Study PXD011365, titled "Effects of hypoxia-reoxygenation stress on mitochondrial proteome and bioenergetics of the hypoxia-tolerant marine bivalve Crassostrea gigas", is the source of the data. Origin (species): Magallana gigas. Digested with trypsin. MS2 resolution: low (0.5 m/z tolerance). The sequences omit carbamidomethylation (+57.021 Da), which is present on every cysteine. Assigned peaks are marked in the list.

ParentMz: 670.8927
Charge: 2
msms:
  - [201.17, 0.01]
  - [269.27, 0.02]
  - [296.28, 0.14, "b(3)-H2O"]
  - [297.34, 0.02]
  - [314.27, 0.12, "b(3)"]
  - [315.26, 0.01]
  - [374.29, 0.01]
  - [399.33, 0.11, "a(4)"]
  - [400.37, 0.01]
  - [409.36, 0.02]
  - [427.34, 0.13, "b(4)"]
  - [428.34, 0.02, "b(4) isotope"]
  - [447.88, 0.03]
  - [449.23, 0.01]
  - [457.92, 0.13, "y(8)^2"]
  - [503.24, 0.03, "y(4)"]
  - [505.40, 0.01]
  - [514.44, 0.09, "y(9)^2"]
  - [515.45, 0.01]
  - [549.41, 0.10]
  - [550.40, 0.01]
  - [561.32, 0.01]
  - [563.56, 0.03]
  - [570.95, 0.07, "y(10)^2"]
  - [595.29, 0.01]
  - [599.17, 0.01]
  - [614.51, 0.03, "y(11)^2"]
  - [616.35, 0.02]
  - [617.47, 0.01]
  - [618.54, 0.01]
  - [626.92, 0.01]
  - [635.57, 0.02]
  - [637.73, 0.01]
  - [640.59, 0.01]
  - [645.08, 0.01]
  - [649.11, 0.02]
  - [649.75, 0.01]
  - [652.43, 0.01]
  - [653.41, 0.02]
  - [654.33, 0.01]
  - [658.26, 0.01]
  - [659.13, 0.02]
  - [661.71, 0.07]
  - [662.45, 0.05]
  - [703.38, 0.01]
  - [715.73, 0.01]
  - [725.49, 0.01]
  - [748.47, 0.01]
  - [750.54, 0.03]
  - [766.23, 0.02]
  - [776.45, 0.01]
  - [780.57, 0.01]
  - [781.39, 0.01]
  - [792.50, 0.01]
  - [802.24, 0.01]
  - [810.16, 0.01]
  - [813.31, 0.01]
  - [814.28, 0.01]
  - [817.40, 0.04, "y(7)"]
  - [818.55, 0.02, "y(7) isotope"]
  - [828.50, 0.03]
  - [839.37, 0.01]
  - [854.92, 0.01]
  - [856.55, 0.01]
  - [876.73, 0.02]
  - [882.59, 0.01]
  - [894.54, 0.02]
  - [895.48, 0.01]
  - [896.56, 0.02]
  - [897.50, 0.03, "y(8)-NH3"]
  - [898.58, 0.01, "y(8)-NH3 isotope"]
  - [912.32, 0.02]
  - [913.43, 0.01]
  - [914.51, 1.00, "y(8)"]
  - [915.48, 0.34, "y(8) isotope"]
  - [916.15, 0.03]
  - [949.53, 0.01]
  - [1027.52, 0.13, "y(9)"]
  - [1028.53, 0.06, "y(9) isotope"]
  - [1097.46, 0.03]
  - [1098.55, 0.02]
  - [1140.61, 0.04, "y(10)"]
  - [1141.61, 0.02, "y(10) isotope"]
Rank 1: ISILPNSIENLK - high
Theoretical neutral mass: 1339.7711 Da; Mass error: -0.2 ppm; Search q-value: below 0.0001; Observed mass: 1339.771 Da; Order taken from the database: N6-I8, E9-K12